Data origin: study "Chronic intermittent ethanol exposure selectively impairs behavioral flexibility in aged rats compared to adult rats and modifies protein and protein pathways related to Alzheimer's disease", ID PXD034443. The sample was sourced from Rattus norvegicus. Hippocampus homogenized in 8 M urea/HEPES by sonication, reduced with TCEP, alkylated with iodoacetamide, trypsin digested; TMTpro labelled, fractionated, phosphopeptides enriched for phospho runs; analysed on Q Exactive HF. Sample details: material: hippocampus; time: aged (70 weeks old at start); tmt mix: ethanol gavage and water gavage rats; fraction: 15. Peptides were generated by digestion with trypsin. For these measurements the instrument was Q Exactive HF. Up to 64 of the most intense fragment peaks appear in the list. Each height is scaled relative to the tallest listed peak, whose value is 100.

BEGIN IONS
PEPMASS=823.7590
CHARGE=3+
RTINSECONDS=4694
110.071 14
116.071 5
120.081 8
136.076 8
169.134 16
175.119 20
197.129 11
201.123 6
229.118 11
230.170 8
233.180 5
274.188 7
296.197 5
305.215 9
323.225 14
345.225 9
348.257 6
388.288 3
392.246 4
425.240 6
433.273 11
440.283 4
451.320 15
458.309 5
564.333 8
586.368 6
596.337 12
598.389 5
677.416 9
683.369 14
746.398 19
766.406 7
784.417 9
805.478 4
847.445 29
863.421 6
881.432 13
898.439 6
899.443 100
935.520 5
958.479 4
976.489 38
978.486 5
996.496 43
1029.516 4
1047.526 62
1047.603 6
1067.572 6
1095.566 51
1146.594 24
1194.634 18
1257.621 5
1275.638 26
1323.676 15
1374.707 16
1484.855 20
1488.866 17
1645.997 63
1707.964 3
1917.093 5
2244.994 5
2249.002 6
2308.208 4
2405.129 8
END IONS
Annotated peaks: Y immonium at 136.076, internal-PV-CO at 169.134, y(1) at 175.119, internal-PV at 197.129, internal-VE-CO at 201.123, internal-VE at 229.118, y(2) at 274.188, internal-PVV at 296.197, cleaved tag at 305.215, y(3) at 345.225, internal-PVVE at 425.240, b(1) at 433.273, y(4) at 458.309, y(5) at 586.368, b(2) at 596.337, b(3) at 683.369, y(6) at 746.398, b(4)-H2O at 766.406, b(4) at 784.417, y(7) at 847.445, b(5)-H2O at 881.432, b(5) at 899.443, y(8)-H2O at 958.479, y(8) at 976.489, b(6)-H2O at 978.486, b(6) at 996.496, y(9)-H2O at 1029.516, y(9) at 1047.526, a(7) at 1067.572, b(7) at 1095.566, y(10) at 1146.594, b(8) at 1194.634, y(11)-H2O at 1257.621, y(11) at 1275.638, b(9) at 1323.676, y(12) at 1374.707
Proposed peptide: [+304.2071]-QYSTDPVVEVAETC[+57.0215]QLAVR
Estimated probability: 0.99
Next best: none close
Monoisotopic mass: 2468.2542 Da | Error: +0.4 ppm | Share of listed intensity explained: 71% | Cleavages seen: 18 of 18